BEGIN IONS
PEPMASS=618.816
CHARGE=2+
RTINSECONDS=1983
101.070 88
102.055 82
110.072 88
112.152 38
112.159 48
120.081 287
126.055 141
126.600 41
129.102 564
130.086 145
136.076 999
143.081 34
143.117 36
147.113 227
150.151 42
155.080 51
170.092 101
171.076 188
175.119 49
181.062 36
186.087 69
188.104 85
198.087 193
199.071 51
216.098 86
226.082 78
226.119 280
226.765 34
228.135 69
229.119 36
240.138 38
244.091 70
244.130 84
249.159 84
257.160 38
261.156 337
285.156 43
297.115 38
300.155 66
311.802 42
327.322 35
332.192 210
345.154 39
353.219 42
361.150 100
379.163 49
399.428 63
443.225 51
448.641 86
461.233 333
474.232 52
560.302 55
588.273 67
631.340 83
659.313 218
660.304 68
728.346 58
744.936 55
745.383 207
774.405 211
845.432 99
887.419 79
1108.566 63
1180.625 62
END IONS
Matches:
1. QSYLNAVEANK: firm, 99%
Modifications: none
Elemental formula: C53H85N15O19
Backbone bonds with an ion: 10 of 10
Source protein: TPR protein (TPE_1490, S5ZUV2)
Position in protein: 555-565
Neutral mass: 1235.617 Da
Order not fixed by the main ion series: none
Peak annotations: 101.070 -> a1 | 102.055 -> imm. E | 129.102 -> y1-H2O | 130.086 -> y1-NH3 | 136.076 -> imm. Y | 147.113 -> y1 | 186.087 -> internal NA | 188.104 -> a2 | 198.087 -> b2-H2O | 199.071 -> b2-NH3 | 216.098 -> b2 | 228.135 -> internal LN | 229.119 -> internal VE | 244.130 -> y2-NH3 | 261.156 -> y2 | 285.156 -> internal NAV | 300.155 -> internal AVE | 332.192 -> y3 | 361.150 -> b3-H2O | 379.163 -> b3 | 443.225 -> y4-H2O | 461.233 -> y4 | 474.232 -> b4-H2O | 560.302 -> y5 | 588.273 -> b5-H2O | 631.340 -> y6 | 659.313 -> b6-H2O | 660.304 -> b6-NH3 | 745.383 -> y7 | 887.419 -> b8-H2O | 1108.566 -> y10

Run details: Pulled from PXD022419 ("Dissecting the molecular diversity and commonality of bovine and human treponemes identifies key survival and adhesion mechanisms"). Experimental condition: organism: Treponema pedis; material: cell pellet. Protease for the digest: trypsin. MS used: Q Exactive.